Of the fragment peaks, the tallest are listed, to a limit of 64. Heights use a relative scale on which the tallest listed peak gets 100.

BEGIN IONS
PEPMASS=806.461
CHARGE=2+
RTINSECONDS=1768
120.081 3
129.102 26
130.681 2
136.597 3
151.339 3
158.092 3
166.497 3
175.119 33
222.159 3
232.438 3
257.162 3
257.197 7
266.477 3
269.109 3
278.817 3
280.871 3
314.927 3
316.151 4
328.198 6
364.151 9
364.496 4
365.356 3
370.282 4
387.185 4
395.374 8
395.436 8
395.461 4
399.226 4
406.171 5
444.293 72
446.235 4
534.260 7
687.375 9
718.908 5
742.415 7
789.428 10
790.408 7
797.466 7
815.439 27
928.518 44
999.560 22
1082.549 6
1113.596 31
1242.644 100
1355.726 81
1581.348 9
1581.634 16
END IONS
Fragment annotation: {"y1 +R": 175.119, "y4 +AAE": 446.235, "y6 +LQ": 687.375, "y7 +Q": 815.439, "y8 +L": 928.518, "y9 +A": 999.560, "y10 +N": 1113.596, "y11 +E": 1242.644, "y12 +I": 1355.726, "y13++ +K": 742.415, "b2 +KK": 257.197, "b3 +I": 370.282, "y1-NH3": 158.092, "prec-H2O++": 797.466}
Best match: KKIENALQLQAAER
Match confidence: 0.99
Modified residues: none
Elemental formula: C69H122N22O22
Theoretical neutral mass: 1610.9104 Da
Measured neutral mass: 1610.907 Da

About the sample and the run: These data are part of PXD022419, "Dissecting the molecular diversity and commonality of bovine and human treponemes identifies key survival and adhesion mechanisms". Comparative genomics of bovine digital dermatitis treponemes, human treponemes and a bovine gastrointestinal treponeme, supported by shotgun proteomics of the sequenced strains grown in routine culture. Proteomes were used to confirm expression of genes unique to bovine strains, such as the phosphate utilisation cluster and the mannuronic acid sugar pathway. Recorded for this sample: organism: Treponema phagedenis; material: cell pellet. Protease: trypsin. Note that the instrument was Q Exactive.